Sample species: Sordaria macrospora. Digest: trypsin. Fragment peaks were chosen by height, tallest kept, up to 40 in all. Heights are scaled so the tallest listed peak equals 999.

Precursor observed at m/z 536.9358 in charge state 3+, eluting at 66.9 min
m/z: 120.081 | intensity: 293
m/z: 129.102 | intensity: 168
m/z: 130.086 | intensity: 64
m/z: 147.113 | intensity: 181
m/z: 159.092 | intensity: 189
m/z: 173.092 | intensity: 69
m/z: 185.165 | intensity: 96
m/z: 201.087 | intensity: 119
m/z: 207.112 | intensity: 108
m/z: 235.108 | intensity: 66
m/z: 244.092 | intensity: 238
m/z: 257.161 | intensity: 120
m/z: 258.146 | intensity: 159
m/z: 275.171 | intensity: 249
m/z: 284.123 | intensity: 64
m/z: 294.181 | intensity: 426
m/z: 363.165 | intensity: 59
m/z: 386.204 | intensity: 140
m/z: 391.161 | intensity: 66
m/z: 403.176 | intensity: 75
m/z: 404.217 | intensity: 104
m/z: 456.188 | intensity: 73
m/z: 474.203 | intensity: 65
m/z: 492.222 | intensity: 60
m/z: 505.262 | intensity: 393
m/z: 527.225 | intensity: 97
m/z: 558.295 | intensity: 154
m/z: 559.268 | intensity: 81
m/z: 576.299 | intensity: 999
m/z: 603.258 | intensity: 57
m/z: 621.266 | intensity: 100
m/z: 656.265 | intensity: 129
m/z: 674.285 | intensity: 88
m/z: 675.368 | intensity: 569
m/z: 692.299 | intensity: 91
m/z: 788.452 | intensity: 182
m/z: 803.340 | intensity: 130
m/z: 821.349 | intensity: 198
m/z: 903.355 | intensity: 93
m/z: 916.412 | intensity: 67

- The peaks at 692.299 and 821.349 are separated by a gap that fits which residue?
  Gap 129.050: glutamate (E), residue mass 129.043.

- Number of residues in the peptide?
  Residues: 14.

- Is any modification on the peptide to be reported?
  None.

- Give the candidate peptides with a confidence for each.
  FSWAEAELVATEQK - 0.99

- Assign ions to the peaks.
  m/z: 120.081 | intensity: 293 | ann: imm. F
m/z: 129.102 | intensity: 168 | ann: y1-H2O
m/z: 130.086 | intensity: 64 | ann: y1-NH3
m/z: 147.113 | intensity: 181 | ann: y1
m/z: 159.092 | intensity: 189 | ann: imm. W
m/z: 173.092 | intensity: 69 | ann: int AT
m/z: 185.165 | intensity: 96 | ann: unassigned
m/z: 201.087 | intensity: 119 | ann: int AE
m/z: 207.112 | intensity: 108 | ann: a2
m/z: 235.108 | intensity: 66 | ann: b2
m/z: 244.092 | intensity: 238 | ann: unassigned
m/z: 257.161 | intensity: 120 | ann: y2-H2O
m/z: 258.146 | intensity: 159 | ann: y2-NH3
m/z: 275.171 | intensity: 249 | ann: y2
m/z: 284.123 | intensity: 64 | ann: unassigned
m/z: 294.181 | intensity: 426 | ann: unassigned
m/z: 363.165 | intensity: 59 | ann: unassigned
m/z: 386.204 | intensity: 140 | ann: y3-H2O
m/z: 391.161 | intensity: 66 | ann: unassigned
m/z: 403.176 | intensity: 75 | ann: b3-H2O
m/z: 404.217 | intensity: 104 | ann: y3
m/z: 456.188 | intensity: 73 | ann: unassigned
m/z: 474.203 | intensity: 65 | ann: unassigned
m/z: 492.222 | intensity: 60 | ann: b4
m/z: 505.262 | intensity: 393 | ann: y4
m/z: 527.225 | intensity: 97 | ann: unassigned
m/z: 558.295 | intensity: 154 | ann: unassigned
m/z: 559.268 | intensity: 81 | ann: y5-NH3
m/z: 576.299 | intensity: 999 | ann: y5
m/z: 603.258 | intensity: 57 | ann: b5-H2O
m/z: 621.266 | intensity: 100 | ann: b5
m/z: 656.265 | intensity: 129 | ann: unassigned
m/z: 674.285 | intensity: 88 | ann: unassigned
m/z: 675.368 | intensity: 569 | ann: y6
m/z: 692.299 | intensity: 91 | ann: b6
m/z: 788.452 | intensity: 182 | ann: y7
m/z: 803.340 | intensity: 130 | ann: b7-H2O
m/z: 821.349 | intensity: 198 | ann: b7
m/z: 903.355 | intensity: 93 | ann: unassigned
m/z: 916.412 | intensity: 67 | ann: b8-H2O